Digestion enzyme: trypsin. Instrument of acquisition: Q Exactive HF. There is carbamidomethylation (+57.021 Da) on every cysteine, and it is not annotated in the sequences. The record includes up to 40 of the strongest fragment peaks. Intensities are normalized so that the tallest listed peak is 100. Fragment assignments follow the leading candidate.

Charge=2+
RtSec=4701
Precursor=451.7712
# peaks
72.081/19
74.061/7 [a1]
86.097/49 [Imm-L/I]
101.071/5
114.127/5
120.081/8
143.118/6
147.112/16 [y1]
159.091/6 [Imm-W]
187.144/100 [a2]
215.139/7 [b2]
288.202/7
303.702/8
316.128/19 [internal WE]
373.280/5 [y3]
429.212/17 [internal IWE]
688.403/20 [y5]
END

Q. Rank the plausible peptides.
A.
- TIWELIK: strong

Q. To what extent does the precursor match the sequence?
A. The expected m/z is 451.7709, making the error +0.6 ppm.

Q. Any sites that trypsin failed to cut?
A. There are none.